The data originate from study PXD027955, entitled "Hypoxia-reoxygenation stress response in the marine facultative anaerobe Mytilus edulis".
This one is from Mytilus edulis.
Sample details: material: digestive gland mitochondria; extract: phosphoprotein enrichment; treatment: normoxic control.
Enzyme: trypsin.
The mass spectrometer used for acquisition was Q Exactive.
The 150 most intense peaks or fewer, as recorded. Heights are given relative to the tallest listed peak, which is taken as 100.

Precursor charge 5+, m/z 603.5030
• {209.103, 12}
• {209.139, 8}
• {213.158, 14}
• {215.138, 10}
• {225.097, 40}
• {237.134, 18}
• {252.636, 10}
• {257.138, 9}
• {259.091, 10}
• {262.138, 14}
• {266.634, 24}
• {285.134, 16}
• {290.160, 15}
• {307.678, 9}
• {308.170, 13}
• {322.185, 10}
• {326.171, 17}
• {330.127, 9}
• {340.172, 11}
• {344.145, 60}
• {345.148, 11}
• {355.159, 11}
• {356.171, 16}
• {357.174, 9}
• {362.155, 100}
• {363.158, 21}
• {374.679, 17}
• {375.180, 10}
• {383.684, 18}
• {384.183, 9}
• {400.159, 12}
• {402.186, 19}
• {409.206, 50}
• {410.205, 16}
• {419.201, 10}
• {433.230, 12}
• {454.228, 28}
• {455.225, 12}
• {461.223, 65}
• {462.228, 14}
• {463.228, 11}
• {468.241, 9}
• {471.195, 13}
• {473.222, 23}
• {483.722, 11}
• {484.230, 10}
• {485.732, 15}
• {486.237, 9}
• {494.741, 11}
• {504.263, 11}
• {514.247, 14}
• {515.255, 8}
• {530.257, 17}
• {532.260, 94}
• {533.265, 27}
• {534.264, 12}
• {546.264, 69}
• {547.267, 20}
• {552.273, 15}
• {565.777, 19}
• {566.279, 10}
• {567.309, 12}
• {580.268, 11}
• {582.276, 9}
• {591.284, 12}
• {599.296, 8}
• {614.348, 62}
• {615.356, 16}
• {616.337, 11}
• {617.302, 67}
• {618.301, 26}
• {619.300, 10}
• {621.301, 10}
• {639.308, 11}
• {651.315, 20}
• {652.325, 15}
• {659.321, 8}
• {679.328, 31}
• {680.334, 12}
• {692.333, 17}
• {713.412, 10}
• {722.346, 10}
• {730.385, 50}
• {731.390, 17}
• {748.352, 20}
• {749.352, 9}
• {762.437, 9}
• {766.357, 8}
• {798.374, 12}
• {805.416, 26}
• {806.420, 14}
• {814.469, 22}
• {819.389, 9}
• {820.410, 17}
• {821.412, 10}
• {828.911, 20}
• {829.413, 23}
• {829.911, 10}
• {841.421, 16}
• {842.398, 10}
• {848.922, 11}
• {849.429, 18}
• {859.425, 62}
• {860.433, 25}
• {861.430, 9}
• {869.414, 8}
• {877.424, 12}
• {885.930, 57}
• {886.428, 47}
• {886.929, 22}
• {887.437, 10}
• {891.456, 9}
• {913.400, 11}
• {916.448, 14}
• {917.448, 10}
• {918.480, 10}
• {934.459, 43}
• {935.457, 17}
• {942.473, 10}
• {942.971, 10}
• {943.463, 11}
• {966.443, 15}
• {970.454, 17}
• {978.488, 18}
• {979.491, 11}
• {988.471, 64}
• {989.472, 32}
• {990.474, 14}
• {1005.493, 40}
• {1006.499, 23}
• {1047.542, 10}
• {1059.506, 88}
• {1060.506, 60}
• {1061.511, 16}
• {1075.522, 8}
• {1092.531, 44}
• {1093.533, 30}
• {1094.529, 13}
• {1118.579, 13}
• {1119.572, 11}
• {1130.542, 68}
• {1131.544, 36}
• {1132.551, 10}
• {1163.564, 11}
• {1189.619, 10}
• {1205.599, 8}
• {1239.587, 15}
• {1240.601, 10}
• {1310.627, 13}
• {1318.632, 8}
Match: SHHVAFSAELTHPIENIAAEEIAHFDK
ID confidence: 0.99
Modifications: none | Chemical formula: C135H201N37O42 | Share of listed intensity explained: 69% | Cleavages seen: 20 of 26 | Protein match: EP protein (Q6UQ16) | Neutral mass: 3012.479 Da | Residues whose order the peaks leave open: S1-H2, L10-H12, P13-E15, D26-K27
Peak assignments:
mz,ion
209.10,int. AH
209.14,int. HV-CO
215.14,int. LT
225.10,b2
237.13,int. HV
257.14,int. HF-CO
259.09,int. EE
262.14,y2
266.63,b5++
285.13,int. HF
308.17,int. HVA
322.19,int. IAH
330.13,int. AEE
340.17,b6++
344.15,b3-H2O
345.15,b3-H2O isotope
356.17,int. AHF
357.17,int. IEN
362.16,b3
363.16,b3 isotope
374.68,b7-H2O++
375.18,b7-H2O++ isotope
383.68,b7++
384.18,b7++ isotope
400.16,int. HFD
409.21,y3
419.20,b8++
433.23,a4
454.23,int. PIEN
461.22,b4
462.23,b4 isotope
471.20,int. AHFD
483.72,b9++
485.73,y8-H2O++
486.24,y8-H2O++ isotope
494.74,y8++
504.26,a5
514.25,b5-H2O
515.26,b5-H2O isotope
530.26,y9++
532.26,b5
533.27,b5 isotope
534.26,b5 2nd isotope
546.26,y4
547.27,y4 isotope
565.78,y10++
566.28,y10++ isotope
567.31,int. PIENI
599.30,y5-H2O
617.30,y5
618.30,y5 isotope
619.30,y5 2nd isotope
659.32,b12++
679.33,b6
680.33,b6 isotope
730.39,y6
731.39,y6 isotope
748.35,b7-H2O
749.35,b7-H2O isotope
766.36,b7
819.39,b8-H2O
828.91,b15++
829.41,b15++ isotope
829.91,b15++ 2nd isotope
841.42,y7-H2O
842.40,y7-NH3
848.92,y15++
849.43,y15++ isotope
859.43,y7
860.43,y7 isotope
861.43,y7 2nd isotope
877.42,b16-NH3++
885.93,b16++
886.43,b16++ isotope
886.93,b16++ 2nd isotope
887.44,b16++ 3rd isotope
942.47,b17++
942.97,b17++ isotope
966.44,b9
970.45,y8-H2O
988.47,y8
989.47,y8 isotope
990.47,y8 2nd isotope
1059.51,y9
1060.51,y9 isotope
1061.51,y9 2nd isotope
1130.54,y10
1131.54,y10 isotope
1132.55,y10 2nd isotope